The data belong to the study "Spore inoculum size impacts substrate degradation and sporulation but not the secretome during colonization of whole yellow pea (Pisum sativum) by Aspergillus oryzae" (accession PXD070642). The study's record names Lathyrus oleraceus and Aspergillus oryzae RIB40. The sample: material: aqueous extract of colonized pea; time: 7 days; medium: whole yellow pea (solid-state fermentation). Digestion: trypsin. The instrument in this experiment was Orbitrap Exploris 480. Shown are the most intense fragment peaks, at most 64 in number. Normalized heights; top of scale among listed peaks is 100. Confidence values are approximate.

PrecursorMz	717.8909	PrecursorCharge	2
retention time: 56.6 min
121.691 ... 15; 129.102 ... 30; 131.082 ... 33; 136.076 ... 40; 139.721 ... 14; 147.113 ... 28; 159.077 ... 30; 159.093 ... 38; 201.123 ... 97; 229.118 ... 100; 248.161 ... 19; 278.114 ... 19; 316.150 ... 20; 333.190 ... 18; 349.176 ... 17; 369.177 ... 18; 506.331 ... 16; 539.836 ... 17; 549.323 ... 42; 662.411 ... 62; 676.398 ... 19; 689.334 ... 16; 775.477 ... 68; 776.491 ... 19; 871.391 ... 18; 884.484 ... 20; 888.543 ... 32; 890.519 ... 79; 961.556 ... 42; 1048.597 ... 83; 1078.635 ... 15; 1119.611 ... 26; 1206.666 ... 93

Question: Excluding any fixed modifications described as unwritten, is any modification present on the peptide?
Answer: No reportable modification.

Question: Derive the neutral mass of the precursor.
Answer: 1433.767 Da = 2 × (m/z − 1.00728).

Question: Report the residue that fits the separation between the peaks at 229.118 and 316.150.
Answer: It works out to 87.032, which fits serine (S) (residue mass 87.032).

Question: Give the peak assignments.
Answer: 129.102 = y1-H2O; 131.082 = int(SA-CO); 147.113 = y1; 159.077 = int(SA); 201.123 = a2; 229.118 = b2; 248.161 = y2; 316.150 = b3; 369.177 = b4-H2O; 549.323 = y5; 662.411 = y6; 890.519 = y8; 961.556 = y9; 1048.597 = y10; 1119.611 = y11; 1206.666 = y12

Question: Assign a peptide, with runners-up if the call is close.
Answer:
- VESASADLISTITK (0.99)